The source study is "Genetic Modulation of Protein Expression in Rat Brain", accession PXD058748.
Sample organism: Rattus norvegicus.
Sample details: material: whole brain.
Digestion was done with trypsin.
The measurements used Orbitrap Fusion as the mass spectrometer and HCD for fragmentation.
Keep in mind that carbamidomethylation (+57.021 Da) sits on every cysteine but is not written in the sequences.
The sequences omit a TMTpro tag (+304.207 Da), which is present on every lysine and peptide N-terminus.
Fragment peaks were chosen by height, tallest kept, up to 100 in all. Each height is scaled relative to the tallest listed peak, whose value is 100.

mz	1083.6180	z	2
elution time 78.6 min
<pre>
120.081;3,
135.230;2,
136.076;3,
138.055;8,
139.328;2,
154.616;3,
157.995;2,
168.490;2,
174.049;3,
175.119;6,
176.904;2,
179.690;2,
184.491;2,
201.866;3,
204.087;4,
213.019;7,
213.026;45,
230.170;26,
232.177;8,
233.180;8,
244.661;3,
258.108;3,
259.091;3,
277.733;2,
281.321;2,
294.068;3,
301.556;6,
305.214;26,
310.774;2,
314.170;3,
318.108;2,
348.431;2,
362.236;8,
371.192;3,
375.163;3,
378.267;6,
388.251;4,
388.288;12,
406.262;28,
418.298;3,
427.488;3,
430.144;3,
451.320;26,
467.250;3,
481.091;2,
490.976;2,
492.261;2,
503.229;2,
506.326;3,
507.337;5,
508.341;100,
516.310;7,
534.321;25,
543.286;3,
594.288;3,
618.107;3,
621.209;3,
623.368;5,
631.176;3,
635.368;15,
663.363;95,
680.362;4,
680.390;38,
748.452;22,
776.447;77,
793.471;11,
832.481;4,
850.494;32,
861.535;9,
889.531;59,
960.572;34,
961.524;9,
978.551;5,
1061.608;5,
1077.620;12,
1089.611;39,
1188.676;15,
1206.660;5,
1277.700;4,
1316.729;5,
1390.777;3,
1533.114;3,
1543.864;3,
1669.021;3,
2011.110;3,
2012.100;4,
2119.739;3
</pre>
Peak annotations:
y1 +K 451.320
y2 +G 508.341
y3 +D 623.368
y4 +G 680.390
y5 +L 793.471
y6 +G 850.494
y7 +Q 978.551
y8 +V 1077.620
y9 +E 1206.660
y10 +A 1277.700
y11 +L 1390.777
b1 +T 406.262
b2 +Q 534.321
b3 +E 663.363
b4 +L 776.447
b5 +L 889.531
b6 +A 960.572
b7 +E 1089.611
b8 +V 1188.676
b9 +Q 1316.729
b12 +GLG 1543.864
y6-H2O 832.481
y7-NH3 961.524
b2-H2O 516.310
a1 378.267
a2 506.326
a3 635.368
a4 748.452
a5 861.535
a7 1061.608
int QE 258.108
int LAE 314.170
int QEL 371.192
whole tag 305.214
Possible sequences: {"TQELLAEVQGLGDGK": "99%"}
Monoisotopic mass: 2165.2189 Da | Backbone bonds with an ion: 14 of 14 | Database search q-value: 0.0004 | Protein match: Pleckstrin homology domain-containing family O member 1 (Plekho1, Q5BJM5) | Residues: 318-332 | Protein's organism: Rattus norvegicus | Observed mass: 2165.221 Da | Order not shown by the fragments: none